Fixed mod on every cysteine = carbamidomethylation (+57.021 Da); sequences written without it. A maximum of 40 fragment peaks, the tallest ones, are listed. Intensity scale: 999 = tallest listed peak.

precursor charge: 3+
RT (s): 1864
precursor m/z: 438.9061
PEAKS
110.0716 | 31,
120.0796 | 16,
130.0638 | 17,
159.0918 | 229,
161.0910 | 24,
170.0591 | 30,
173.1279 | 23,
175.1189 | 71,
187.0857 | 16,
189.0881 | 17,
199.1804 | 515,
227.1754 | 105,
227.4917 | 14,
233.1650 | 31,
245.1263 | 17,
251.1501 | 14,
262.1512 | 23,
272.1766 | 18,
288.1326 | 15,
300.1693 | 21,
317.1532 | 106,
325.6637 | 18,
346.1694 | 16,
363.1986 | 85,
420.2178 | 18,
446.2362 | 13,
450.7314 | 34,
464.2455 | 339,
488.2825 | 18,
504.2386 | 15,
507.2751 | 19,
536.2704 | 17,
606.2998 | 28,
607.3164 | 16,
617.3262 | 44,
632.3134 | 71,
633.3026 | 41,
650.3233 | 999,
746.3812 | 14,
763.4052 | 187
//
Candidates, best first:
#1 TSILHNLSHHR (good, 90%)
Molecular formula: C56H91N21O16 | Error: +0.9 ppm | Backbone bonds with an ion: 6 of 10 | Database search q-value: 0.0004 | Species: Bos taurus | Neutral mass: 1313.696 Da | Specificity: one end was not made by the enzyme | Stretches of unproven order: T1-S2, N6-L7, S8-H10
What each peak is:
ion	m/z
y(1)	175.1189
y(4)	536.2704
y(6)	763.4052
y(7) 2+	450.7314
y(8) 2+	507.2751
b(2)	189.0881
y(6)-NH3	746.3812
a(2)	161.0910
imm. H	110.0716

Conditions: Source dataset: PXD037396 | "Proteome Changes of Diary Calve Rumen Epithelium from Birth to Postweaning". Sample from Bos taurus. Experimental condition: strain: Holstein; material: rumen epithelium. Protease used: trypsin. Run on Q Exactive HF, fragmented with HCD.